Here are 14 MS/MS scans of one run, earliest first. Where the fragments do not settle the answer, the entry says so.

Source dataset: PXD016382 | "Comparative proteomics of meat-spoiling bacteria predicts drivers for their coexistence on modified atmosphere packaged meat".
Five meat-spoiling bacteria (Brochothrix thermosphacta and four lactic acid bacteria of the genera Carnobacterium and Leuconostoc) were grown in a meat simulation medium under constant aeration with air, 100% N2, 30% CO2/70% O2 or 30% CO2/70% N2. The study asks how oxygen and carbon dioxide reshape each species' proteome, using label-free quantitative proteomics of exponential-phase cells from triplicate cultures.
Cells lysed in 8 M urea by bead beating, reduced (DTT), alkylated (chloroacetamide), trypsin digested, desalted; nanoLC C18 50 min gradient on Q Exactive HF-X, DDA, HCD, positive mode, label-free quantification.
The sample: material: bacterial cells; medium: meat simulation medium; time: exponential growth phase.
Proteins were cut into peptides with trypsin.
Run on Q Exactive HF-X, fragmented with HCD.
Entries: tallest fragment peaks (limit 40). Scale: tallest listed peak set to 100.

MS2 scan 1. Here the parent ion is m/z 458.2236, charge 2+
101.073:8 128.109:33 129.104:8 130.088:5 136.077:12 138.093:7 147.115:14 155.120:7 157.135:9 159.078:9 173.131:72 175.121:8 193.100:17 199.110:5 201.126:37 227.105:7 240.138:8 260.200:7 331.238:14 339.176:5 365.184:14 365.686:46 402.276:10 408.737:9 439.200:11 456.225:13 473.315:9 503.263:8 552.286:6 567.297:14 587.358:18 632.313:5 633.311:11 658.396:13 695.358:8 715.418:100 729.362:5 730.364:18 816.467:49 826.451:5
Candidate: GYQSYAAR
Confidence: high, 90%
Also possible: none close
Peak annotations:
101.073 8 ?
128.109 33 ?
129.104 8 ?
130.088 5 ?
136.077 12 Y immonium
138.093 7 ?
147.115 14 ?
155.120 7 ?
157.135 9 ?
159.078 9 ?
173.131 72 ?
175.121 8 y1
193.100 17 a2
199.110 5 ?
201.126 37 ?
227.105 7 ?
240.138 8 ?
260.200 7 ?
331.238 14 ?
339.176 5 y6-H2O^2
365.184 14 ?
365.686 46 ?
402.276 10 ?
408.737 9 ?
439.200 11 ?
456.225 13 ?
473.315 9 ?
503.263 8 ?
552.286 6 ?
567.297 14 y5
587.358 18 ?
632.313 5 ?
633.311 11 ?
658.396 13 ?
695.358 8 y6
715.418 100 ?
729.362 5 ?
730.364 18 ?
816.467 49 ?
826.451 5 ?

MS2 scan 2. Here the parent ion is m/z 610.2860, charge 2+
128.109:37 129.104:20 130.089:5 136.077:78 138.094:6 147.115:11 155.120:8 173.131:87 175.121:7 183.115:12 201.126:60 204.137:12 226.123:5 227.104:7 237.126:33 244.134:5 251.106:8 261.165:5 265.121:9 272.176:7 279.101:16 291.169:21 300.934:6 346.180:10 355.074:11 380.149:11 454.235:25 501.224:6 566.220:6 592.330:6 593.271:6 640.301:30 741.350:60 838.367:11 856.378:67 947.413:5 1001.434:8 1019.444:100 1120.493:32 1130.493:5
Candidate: VTYDTGEYSGK
Confidence: very high, 99%
Also possible: none close
Peak annotations:
128.109 37 ?
129.104 20 y1-H2O
130.089 5 y1-NH3
136.077 78 Y immonium
138.094 6 ?
147.115 11 y1
155.120 8 ?
173.131 87 a2
175.121 7 ?
183.115 12 b2-H2O
201.126 60 b2
204.137 12 y2
226.123 5 ?
227.104 7 ?
237.126 33 internal TY-CO
244.134 5 ?
251.106 8 internal YS
261.165 5 ?
265.121 9 internal TY
272.176 7 ?
279.101 16 internal YD
291.169 21 y3
300.934 6 ?
346.180 10 b3-H2O
355.074 11 ?
380.149 11 internal TYD
454.235 25 y4
501.224 6 y9-H2O^2
566.220 6 ?
592.330 6 ?
593.271 6 ?
640.301 30 y6
741.350 60 y7
838.367 11 y8-H2O
856.378 67 y8
947.413 5 ?
1001.434 8 y9-H2O
1019.444 100 y9
1120.493 32 y10
1130.493 5 ?

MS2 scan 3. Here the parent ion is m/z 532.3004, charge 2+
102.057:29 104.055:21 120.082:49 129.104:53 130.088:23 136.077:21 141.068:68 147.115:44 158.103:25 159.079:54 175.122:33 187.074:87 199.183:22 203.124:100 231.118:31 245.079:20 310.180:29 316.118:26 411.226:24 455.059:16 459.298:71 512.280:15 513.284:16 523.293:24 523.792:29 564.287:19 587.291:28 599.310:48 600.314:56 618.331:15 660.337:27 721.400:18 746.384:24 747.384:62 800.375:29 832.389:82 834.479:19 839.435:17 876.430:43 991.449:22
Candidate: QTLFDPSKK
Confidence: very high, 99%
Also possible: none close
Peak annotations:
102.057 29 ?
104.055 21 ?
120.082 49 F immonium
129.104 53 ?
130.088 23 y1-NH3
136.077 21 ?
141.068 68 ?
147.115 44 y1
158.103 25 ?
159.079 54 ?
175.122 33 ?
187.074 87 ?
199.183 22 ?
203.124 100 ?
231.118 31 ?
245.079 20 ?
310.180 29 ?
316.118 26 ?
411.226 24 ?
455.059 16 ?
459.298 71 y4
512.280 15 ?
513.284 16 ?
523.293 24 parent-H2O^2
523.792 29 parent-H2O^2 iso1
564.287 19 ?
587.291 28 b5-H2O
599.310 48 ?
600.314 56 ?
618.331 15 ?
660.337 27 ?
721.400 18 y6
746.384 24 ?
747.384 62 ?
800.375 29 ?
832.389 82 ?
834.479 19 y7
839.435 17 ?
876.430 43 ?
991.449 22 ?

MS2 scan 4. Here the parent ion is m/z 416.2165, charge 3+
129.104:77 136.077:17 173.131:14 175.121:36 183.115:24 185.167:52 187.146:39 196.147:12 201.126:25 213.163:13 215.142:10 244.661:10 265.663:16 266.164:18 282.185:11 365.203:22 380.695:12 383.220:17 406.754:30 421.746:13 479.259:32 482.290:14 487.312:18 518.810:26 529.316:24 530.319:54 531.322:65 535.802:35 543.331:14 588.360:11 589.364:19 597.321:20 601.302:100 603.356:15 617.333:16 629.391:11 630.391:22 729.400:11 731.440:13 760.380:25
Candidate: NSATIYDVAHR
Confidence: high, 90%
Also possible: none close
Peak annotations:
129.104 77 ?
136.077 17 Y immonium
173.131 14 ?
175.121 36 y1
183.115 24 ?
185.167 52 ?
187.146 39 ?
196.147 12 ?
201.126 25 ?
213.163 13 ?
215.142 10 ?
244.661 10 ?
265.663 16 ?
266.164 18 ?
282.185 11 ?
365.203 22 ?
380.695 12 y6^2
383.220 17 y3
406.754 30 ?
421.746 13 ?
479.259 32 ?
482.290 14 y4
487.312 18 ?
518.810 26 ?
529.316 24 ?
530.319 54 ?
531.322 65 ?
535.802 35 ?
543.331 14 ?
588.360 11 ?
589.364 19 ?
597.321 20 y5
601.302 100 ?
603.356 15 ?
617.333 16 ?
629.391 11 ?
630.391 22 ?
729.400 11 ?
731.440 13 ?
760.380 25 y6

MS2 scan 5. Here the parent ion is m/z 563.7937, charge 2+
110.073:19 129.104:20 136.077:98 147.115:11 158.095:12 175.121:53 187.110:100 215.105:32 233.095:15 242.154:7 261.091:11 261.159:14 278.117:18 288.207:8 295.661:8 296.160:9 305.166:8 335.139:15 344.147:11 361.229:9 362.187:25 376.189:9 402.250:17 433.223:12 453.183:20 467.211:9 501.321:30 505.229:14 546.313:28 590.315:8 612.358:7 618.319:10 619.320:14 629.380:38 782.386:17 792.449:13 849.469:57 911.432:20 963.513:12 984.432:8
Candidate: YNGYQVQVR
Confidence: very high, 99%
Also possible: none close
Peak annotations:
110.073 19 ?
129.104 20 ?
136.077 98 Y immonium
147.115 11 ?
158.095 12 y1-NH3
175.121 53 y1
187.110 100 ?
215.105 32 ?
233.095 15 ?
242.154 7 ?
261.091 11 b2-NH3
261.159 14 ?
278.117 18 b2
288.207 8 ?
295.661 8 ?
296.160 9 ?
305.166 8 ?
335.139 15 b3
344.147 11 ?
361.229 9 ?
362.187 25 ?
376.189 9 ?
402.250 17 y3
433.223 12 ?
453.183 20 ?
467.211 9 ?
501.321 30 y4
505.229 14 ?
546.313 28 ?
590.315 8 ?
612.358 7 y5-NH3
618.319 10 ?
619.320 14 ?
629.380 38 y5
782.386 17 ?
792.449 13 y6
849.469 57 y7
911.432 20 ?
963.513 12 y8
984.432 8 ?
Likely co-fragmented peptide: DVEYIEDNK [z=2] - y1 147.115, b2 215.105, y2 261.159, b3 344.147, y3 376.189, y4 505.229, y5 618.319

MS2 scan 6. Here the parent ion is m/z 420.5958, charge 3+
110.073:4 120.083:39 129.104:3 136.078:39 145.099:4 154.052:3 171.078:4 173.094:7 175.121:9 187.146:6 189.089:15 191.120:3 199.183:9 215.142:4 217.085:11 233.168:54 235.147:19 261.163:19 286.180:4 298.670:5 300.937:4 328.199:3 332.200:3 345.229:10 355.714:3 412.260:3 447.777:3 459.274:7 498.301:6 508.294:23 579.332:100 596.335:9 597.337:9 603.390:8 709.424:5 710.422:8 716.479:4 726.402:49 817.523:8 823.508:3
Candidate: SELLTITNLKK
Confidence: high, 90%
Also possible: none close
Peak annotations:
110.073 4 ?
120.083 39 ?
129.104 3 y1-H2O
136.078 39 ?
145.099 4 ?
154.052 3 ?
171.078 4 ?
173.094 7 ?
175.121 9 ?
187.146 6 ?
189.089 15 a2
191.120 3 ?
199.183 9 ?
215.142 4 ?
217.085 11 b2
233.168 54 ?
235.147 19 ?
261.163 19 ?
286.180 4 ?
298.670 5 ?
300.937 4 ?
328.199 3 ?
332.200 3 ?
345.229 10 ?
355.714 3 ?
412.260 3 ?
447.777 3 ?
459.274 7 ?
498.301 6 ?
508.294 23 ?
579.332 100 ?
596.335 9 ?
597.337 9 ?
603.390 8 y5
709.424 5 ?
710.422 8 ?
716.479 4 y6
726.402 49 ?
817.523 8 y7
823.508 3 ?

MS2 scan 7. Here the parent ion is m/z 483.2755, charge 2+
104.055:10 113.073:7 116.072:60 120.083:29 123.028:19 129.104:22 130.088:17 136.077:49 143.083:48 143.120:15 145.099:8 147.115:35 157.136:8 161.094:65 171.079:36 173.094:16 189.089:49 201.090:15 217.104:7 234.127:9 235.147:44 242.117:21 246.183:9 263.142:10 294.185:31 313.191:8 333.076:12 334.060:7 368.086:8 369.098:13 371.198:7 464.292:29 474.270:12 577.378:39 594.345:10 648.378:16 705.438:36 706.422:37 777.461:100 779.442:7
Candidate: STAELGLFK
Confidence: very high, 99%
Also possible: none close
Peak annotations:
104.055 10 ?
113.073 7 ?
116.072 60 ?
120.083 29 F immonium
123.028 19 ?
129.104 22 y1-H2O
130.088 17 y1-NH3
136.077 49 ?
143.083 48 ?
143.120 15 ?
145.099 8 internal TA-CO
147.115 35 y1
157.136 8 ?
161.094 65 a2
171.079 36 b2-H2O
173.094 16 internal TA
189.089 49 b2
201.090 15 internal AE
217.104 7 ?
234.127 9 ?
235.147 44 ?
242.117 21 b3-H2O
246.183 9 ?
263.142 10 ?
294.185 31 y2
313.191 8 ?
333.076 12 ?
334.060 7 ?
368.086 8 ?
369.098 13 ?
371.198 7 internal AELG
464.292 29 y4
474.270 12 parent-H2O^2
577.378 39 y5
594.345 10 ?
648.378 16 ?
705.438 36 ?
706.422 37 y6
777.461 100 y7
779.442 7 ?

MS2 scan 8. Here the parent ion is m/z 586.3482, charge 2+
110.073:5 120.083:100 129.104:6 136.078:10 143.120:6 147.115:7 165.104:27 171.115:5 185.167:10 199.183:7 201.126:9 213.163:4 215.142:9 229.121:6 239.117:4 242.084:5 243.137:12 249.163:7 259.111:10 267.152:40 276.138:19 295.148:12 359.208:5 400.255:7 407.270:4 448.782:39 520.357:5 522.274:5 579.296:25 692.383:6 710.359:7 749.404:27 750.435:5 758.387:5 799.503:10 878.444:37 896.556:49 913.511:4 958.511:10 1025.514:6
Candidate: FQPPLVITEK
Confidence: high, 90%
Also possible: none close
Peak annotations:
110.073 5 ?
120.083 100 F immonium
129.104 6 y1-H2O
136.078 10 ?
143.120 6 ?
147.115 7 y1
165.104 27 ?
171.115 5 ?
185.167 10 internal LV-CO
199.183 7 ?
201.126 9 ?
213.163 4 internal LV
215.142 9 internal IT
229.121 6 ?
239.117 4 ?
242.084 5 ?
243.137 12 ?
249.163 7 ?
259.111 10 b2-NH3
267.152 40 ?
276.138 19 b2
295.148 12 ?
359.208 5 ?
400.255 7 y7^2
407.270 4 internal PPLV
448.782 39 y8^2
520.357 5 internal PPLVI
522.274 5 ?
579.296 25 ?
692.383 6 ?
710.359 7 ?
749.404 27 ?
750.435 5 ?
758.387 5 ?
799.503 10 y7
878.444 37 ?
896.556 49 y8
913.511 4 ?
958.511 10 ?
1025.514 6 ?
Likely co-fragmented peptide: FFEGLGYSPR [z=2] - b2 295.148, y3 359.208, y4 522.274, y5 579.296, y6 692.383, y7 749.404, y8 878.444, y9 1025.514

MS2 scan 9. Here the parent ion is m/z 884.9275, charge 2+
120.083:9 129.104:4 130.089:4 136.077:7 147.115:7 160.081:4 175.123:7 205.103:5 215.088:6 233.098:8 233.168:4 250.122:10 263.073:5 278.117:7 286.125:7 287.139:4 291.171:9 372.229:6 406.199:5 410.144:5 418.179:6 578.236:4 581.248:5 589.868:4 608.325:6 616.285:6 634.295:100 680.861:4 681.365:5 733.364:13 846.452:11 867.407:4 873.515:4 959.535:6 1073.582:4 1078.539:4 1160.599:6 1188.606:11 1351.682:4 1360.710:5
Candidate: DIMM(ox)AISGAENTFPQK
Confidence: low, 40%
Also possible: DIM(ox)MAISGAENTFPQK (very low, 20%); anything else (low, 40%)
The peaks do not settle the modification site.
Peak annotations for the leading candidate:
120.083 9 F immonium
129.104 4 ?
130.089 4 y1-NH3
136.077 7 ?
147.115 7 y1
160.081 4 ?
175.123 7 ?
205.103 5 ?
215.088 6 ?
233.098 8 ?
233.168 4 ?
250.122 10 ?
263.073 5 ?
278.117 7 ?
286.125 7 ?
287.139 4 ?
291.171 9 ?
372.229 6 y3
406.199 5 ?
410.144 5 ?
418.179 6 ?
578.236 4 b5
581.248 5 ?
589.868 4 ?
608.325 6 ?
616.285 6 ?
634.295 100 ?
680.861 4 ?
681.365 5 ?
733.364 13 ?
846.452 11 ?
867.407 4 ?
873.515 4 ?
959.535 6 ?
1073.582 4 ?
1078.539 4 ?
1160.599 6 ?
1188.606 11 ?
1351.682 4 ?
1360.710 5 ?

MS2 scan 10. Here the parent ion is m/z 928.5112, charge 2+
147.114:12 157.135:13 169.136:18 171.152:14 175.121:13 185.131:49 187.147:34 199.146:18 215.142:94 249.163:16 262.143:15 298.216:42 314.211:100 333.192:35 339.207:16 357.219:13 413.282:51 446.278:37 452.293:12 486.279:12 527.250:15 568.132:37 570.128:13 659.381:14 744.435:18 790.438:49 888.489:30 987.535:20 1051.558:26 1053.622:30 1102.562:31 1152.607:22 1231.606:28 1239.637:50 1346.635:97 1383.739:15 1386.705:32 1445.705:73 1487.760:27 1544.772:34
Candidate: IYPVSNEPLVLHAEFK
Confidence: high, 90%
Also possible: none close
Peak annotations:
147.114 12 y1
157.135 13 ?
169.136 18 ?
171.152 14 ?
175.121 13 ?
185.131 49 ?
187.147 34 ?
199.146 18 ?
215.142 94 ?
249.163 16 a2
262.143 15 ?
298.216 42 ?
314.211 100 ?
333.192 35 ?
339.207 16 ?
357.219 13 ?
413.282 51 ?
446.278 37 ?
452.293 12 ?
486.279 12 ?
527.250 15 ?
568.132 37 ?
570.128 13 ?
659.381 14 ?
744.435 18 ?
790.438 49 y14^2
888.489 30 ?
987.535 20 ?
1051.558 26 ?
1053.622 30 y9
1102.562 31 ?
1152.607 22 ?
1231.606 28 ?
1239.637 50 ?
1346.635 97 ?
1383.739 15 y12
1386.705 32 ?
1445.705 73 ?
1487.760 27 ?
1544.772 34 ?

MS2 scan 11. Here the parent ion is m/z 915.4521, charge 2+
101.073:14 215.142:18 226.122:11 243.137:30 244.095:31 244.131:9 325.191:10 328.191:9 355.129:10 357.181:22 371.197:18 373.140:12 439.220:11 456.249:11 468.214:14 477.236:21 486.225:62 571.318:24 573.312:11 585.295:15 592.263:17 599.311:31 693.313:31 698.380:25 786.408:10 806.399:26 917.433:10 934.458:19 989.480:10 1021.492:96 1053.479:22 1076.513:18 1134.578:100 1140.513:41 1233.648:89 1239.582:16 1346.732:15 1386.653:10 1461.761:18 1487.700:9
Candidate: GVSVTFVSPNEM(ox)DYLR
Confidence: high, 90%
Also possible: none close
Peak annotations:
101.073 14 ?
215.142 18 ?
226.122 11 b3-H2O
243.137 30 ?
244.095 31 ?
244.131 9 b3
325.191 10 b4-H2O
328.191 9 ?
355.129 10 ?
357.181 22 ?
371.197 18 ?
373.140 12 ?
439.220 11 ?
456.249 11 ?
468.214 14 ?
477.236 21 ?
486.225 62 ?
571.318 24 ?
573.312 11 b6-H2O
585.295 15 ?
592.263 17 ?
599.311 31 ?
693.313 31 ?
698.380 25 ?
786.408 10 ?
806.399 26 ?
917.433 10 ?
934.458 19 ?
989.480 10 y8-CH4SO
1021.492 96 ?
1053.479 22 y8
1076.513 18 y9-CH4SO
1134.578 100 ?
1140.513 41 y9
1233.648 89 ?
1239.582 16 y10
1346.732 15 ?
1386.653 10 y11
1461.761 18 ?
1487.700 9 y12

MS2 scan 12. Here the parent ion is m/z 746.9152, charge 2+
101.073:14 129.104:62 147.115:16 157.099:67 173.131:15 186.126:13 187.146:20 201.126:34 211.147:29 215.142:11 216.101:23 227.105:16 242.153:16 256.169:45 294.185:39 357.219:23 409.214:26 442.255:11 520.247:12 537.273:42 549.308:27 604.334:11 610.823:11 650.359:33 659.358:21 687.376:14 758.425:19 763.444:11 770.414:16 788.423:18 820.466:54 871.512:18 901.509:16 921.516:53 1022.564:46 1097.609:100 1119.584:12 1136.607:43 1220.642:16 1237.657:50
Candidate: GVVTNTTGLIQDFK
Confidence: very high, 99%
Also possible: none close
Peak annotations:
101.073 14 Q immonium
129.104 62 a2
147.115 16 y1
157.099 67 b2
173.131 15 internal VT-CO
186.126 13 ?
187.146 20 ?
201.126 34 internal VT
211.147 29 ?
215.142 11 ?
216.101 23 internal TN
227.105 16 ?
242.153 16 internal IQ
256.169 45 b3
294.185 39 y2
357.219 23 b4
409.214 26 y3
442.255 11 ?
520.247 12 y4-NH3
537.273 42 y4
549.308 27 ?
604.334 11 ?
610.823 11 y11-NH3^2
650.359 33 y5
659.358 21 ?
687.376 14 ?
758.425 19 ?
763.444 11 y6
770.414 16 ?
788.423 18 ?
820.466 54 y7
871.512 18 ?
901.509 16 ?
921.516 53 y8
1022.564 46 y9
1097.609 100 ?
1119.584 12 y10-NH3
1136.607 43 y10
1220.642 16 y11-NH3
1237.657 50 y11
Likely co-fragmented peptide: TIKDTQTILQPELVNQLER [z=3] - b2 215.142, y5 659.358, b6 687.376, y6 758.425, b7 788.423, y7 871.512, b8 901.509, y9 1097.609

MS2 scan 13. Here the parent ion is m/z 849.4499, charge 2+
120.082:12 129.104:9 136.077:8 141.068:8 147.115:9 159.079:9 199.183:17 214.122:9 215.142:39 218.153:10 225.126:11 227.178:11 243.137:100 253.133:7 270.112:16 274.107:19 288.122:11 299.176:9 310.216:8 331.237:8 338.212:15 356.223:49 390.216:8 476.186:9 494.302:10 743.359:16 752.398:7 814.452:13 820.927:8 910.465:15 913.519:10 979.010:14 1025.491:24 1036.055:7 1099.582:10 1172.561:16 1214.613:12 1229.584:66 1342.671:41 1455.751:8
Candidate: ELILGFDSAEEYIAK
Confidence: very high, 99%
Also possible: none close
Peak annotations:
120.082 12 F immonium
129.104 9 y1-H2O
136.077 8 Y immonium
141.068 8 internal SA-H2O
147.115 9 y1
159.079 9 internal SA
199.183 17 internal LI-CO
214.122 9 ?
215.142 39 a2
218.153 10 y2
225.126 11 b2-H2O
227.178 11 internal LI
243.137 100 b2
253.133 7 ?
270.112 16 internal SAE-H2O
274.107 19 internal DSA
288.122 11 internal SAE
299.176 9 ?
310.216 8 ?
331.237 8 y3
338.212 15 b3-H2O
356.223 49 b3
390.216 8 ?
476.186 9 ?
494.302 10 y4
743.359 16 ?
752.398 7 y6
814.452 13 ?
820.927 8 ?
910.465 15 y8
913.519 10 ?
979.010 14 ?
1025.491 24 y9
1036.055 7 ?
1099.582 10 ?
1172.561 16 y10
1214.613 12 ?
1229.584 66 y11
1342.671 41 y12
1455.751 8 y13

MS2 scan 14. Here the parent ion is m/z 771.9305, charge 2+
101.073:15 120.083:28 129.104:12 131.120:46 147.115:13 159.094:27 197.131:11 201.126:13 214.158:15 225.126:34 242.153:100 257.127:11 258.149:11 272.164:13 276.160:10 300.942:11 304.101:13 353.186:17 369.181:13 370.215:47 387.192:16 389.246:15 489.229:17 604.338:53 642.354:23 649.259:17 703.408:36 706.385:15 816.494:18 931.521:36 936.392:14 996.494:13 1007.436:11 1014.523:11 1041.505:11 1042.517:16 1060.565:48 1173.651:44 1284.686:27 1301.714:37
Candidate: LQQLEDIVSQLEK
Confidence: very high, 99%
Also possible: none close
Peak annotations:
101.073 15 Q immonium
120.083 28 ?
129.104 12 y1-H2O
131.120 46 ?
147.115 13 y1
159.094 27 ?
197.131 11 ?
201.126 13 ?
214.158 15 a2
225.126 34 b2-NH3
242.153 100 b2
257.127 11 internal QQ
258.149 11 y2-H2O
272.164 13 ?
276.160 10 y2
300.942 11 ?
304.101 13 ?
353.186 17 b3-NH3
369.181 13 ?
370.215 47 b3
387.192 16 ?
389.246 15 y3
489.229 17 ?
604.338 53 y5
642.354 23 y11-H2O^2
649.259 17 ?
703.408 36 y6
706.385 15 y12-H2O^2
816.494 18 y7
931.521 36 y8
936.392 14 ?
996.494 13 ?
1007.436 11 ?
1014.523 11 ?
1041.505 11 ?
1042.517 16 ?
1060.565 48 y9
1173.651 44 y10
1284.686 27 y11-NH3
1301.714 37 y11